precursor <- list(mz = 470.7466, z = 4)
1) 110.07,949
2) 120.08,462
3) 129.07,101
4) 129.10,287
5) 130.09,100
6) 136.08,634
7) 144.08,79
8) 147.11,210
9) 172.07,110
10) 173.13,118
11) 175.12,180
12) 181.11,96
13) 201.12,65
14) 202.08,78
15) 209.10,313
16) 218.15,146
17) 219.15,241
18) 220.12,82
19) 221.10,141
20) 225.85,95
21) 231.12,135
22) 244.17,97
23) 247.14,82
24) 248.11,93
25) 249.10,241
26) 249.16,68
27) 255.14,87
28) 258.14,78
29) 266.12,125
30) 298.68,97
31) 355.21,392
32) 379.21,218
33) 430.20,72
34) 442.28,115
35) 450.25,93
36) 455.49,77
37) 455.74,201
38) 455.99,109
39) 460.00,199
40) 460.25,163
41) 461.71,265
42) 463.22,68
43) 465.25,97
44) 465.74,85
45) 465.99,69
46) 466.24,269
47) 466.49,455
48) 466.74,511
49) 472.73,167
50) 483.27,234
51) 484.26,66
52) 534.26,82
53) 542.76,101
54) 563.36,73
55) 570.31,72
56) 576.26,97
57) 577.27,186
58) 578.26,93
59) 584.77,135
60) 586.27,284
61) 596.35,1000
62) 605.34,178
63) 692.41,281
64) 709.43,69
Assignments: 110.07 -> immonium H; 129.10 -> y_1-H2O; 130.09 -> y_1-NH3; 136.08 -> immonium Y; 144.08 -> a_1; 147.11 -> y_1; 172.07 -> b_1; 181.11 -> int(HA-CO); 201.12 -> y_2-NH3; 202.08 -> int(NS); 209.10 -> int(HA); 218.15 -> y_2; 266.12 -> int(HQ); 298.68 -> y_5^2; 355.21 -> y_3; 379.21 -> int(LQH); 450.25 -> int(LQHA); 465.25 -> y_4-H2O; 466.24 -> precursor-H2O^4; 466.49 -> precursor-NH3^4; 466.74 -> precursor-NH3^4 13C; 483.27 -> y_4; 534.26 -> int(QEYL); 542.76 -> b_8^2; 570.31 -> y_14^3; 577.27 -> b_9-H2O^2; 586.27 -> b_9^2; 596.35 -> y_5; 692.41 -> y_6-NH3; 709.43 -> y_6
Peptide call: (+43.01)-QKHQEYLNSILQHAK
Chance of being right: 0.65
Precursor neutral mass: 1878.957 Da

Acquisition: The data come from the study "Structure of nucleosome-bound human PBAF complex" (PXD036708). This one is from Homo sapiens. The digest was prepared with trypsin. These are HCD spectra acquired on Q Exactive.